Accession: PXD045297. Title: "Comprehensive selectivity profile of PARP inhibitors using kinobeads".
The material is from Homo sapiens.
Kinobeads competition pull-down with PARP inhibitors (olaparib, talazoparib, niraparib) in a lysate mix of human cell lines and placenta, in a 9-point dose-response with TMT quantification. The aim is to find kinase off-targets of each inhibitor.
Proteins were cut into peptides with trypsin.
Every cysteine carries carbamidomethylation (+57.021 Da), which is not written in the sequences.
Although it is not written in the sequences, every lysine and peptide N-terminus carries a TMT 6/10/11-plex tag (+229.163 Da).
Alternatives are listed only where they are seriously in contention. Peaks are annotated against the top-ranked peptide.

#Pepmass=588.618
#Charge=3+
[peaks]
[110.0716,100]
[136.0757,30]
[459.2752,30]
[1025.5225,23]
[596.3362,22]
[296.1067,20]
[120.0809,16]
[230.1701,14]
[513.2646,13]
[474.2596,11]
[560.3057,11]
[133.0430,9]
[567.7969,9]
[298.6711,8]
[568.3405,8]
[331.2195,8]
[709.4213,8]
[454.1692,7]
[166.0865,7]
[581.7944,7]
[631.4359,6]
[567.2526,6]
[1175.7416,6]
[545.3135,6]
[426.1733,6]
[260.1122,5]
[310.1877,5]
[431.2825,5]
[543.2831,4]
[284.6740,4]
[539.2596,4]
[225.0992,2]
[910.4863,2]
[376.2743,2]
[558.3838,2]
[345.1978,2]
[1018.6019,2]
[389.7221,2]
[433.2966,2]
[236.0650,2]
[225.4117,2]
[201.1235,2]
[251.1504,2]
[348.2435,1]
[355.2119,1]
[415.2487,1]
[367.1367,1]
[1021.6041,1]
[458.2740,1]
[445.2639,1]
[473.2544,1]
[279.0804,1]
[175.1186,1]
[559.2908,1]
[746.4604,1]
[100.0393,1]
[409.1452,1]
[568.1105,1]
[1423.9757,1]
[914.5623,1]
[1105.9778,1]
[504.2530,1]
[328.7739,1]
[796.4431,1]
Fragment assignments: y1 166.09, b1 331.22, b2 459.28, b3 596.34, b3²⁺ 298.67, b4 709.42, b4²⁺ 355.21, b5 796.44, b6 910.49, b7 1025.52, b7²⁺ 513.26, b8²⁺ 581.79, b5-H2O²⁺ 389.72, b7-H2O²⁺ 504.25, a2 431.28, a3 568.34, internal-LS 201.12, internal-HL 251.15, internal-NDH 367.14, internal-SNDH 454.17, H immonium 110.07, F immonium 120.08, C(cam) immonium 133.04, Y immonium 136.08, whole tag 230.17
Putative peptide: TQHLSNDHICYF
Match probability: 0.99
Close rivals: none
PTMs: only the fixed ones
Formula: C75[13C]4H115N20[15N]O23S
Intensity explained: 70%
Bonds covered: 9 of 11
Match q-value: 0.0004
Protein match: Mitogen-activated protein kinase 1 (MAPK1, P28482)
Organism: Homo sapiens
Observed mass: 1762.832 Da
Peptide ends: one end was not made by the enzyme